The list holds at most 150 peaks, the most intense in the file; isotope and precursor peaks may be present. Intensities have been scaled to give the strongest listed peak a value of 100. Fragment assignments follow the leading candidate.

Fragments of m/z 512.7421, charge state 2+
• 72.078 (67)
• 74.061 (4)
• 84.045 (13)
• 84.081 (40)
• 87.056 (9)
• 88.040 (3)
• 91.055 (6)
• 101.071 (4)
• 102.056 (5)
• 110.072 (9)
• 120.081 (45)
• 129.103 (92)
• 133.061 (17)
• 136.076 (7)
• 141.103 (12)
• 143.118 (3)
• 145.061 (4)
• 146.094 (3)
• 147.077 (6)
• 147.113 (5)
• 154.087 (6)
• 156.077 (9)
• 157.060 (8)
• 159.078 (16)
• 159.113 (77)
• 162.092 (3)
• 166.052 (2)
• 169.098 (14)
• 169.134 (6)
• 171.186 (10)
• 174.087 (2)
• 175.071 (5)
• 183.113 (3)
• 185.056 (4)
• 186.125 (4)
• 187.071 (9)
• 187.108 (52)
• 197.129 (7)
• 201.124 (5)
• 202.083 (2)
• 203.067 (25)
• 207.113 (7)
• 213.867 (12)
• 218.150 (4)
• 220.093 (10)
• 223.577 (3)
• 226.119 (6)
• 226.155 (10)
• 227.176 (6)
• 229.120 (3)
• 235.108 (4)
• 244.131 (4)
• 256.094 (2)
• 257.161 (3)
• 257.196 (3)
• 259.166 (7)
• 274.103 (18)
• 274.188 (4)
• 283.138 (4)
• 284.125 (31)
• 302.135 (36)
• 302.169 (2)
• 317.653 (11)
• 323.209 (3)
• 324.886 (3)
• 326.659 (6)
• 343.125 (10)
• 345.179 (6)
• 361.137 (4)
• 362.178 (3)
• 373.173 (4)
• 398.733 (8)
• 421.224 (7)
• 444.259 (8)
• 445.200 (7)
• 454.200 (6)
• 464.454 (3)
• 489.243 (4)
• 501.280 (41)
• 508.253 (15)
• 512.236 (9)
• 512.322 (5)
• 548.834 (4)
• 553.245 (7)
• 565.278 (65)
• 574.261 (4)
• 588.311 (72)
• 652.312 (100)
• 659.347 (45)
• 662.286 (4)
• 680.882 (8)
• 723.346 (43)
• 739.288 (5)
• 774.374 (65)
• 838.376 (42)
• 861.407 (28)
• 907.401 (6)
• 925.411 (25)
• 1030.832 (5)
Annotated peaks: 652.312: y_6; 159.113: a_2; 588.311: y_6-CH4SO; 565.278: y_5; 774.374: y_8-CH4SO; 187.108: b_2; 659.347: y_7-CH4SO; 723.346: y_7; 838.376: y_8; 501.280: y_5-CH4SO; 302.135: b_3; 284.125: b_3-H2O; 861.407: y_9-CH4SO; 203.067: int. SD; 925.411: y_9; 274.103: int. SDA; 159.078: int. AS; 508.253: y_4; 169.098: b_2-H2O; 317.653: y_6-H2O^2; 187.071: int. DA; 444.259: y_4-CH4SO; 445.200: b_9-H2O^2; 421.224: y_3; 454.200: b_9^2; 907.401: b_9; 345.179: a_4; 326.659: y_6^2; 175.071: int. SD-CO; 274.188: y_2; 145.061: int. SG; 373.173: b_4; 185.056: int. SD-H2O; 283.138: y_5^2; 361.137: int. SDAS; 88.040: immonium D; 257.161: y_2-NH3; 362.178: y_7^2; 256.094: int. SDA-H2O
Candidate sequences:
- VSDASGSM[+15.9949]RV, probability 99%
PTMs: oxidation on M8
Formula: C39H69N13O17S
Theoretical neutral mass: 1023.4655 Da
Error: +4.0 ppm
Share of listed intensity explained: 61%
Bonds covered: 9 of 9
Protein: Scinderin (SCIN, Q9Y6U3)
Position in protein: 254-263
Neutral mass: 1023.470 Da
Order taken from the database: none

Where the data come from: Species of origin: Homo sapiens. Experimental condition: extract: MHC class I immunoprecipitated peptides. Digestion: none; peptides measured without protease treatment. Instrument | orbitrap.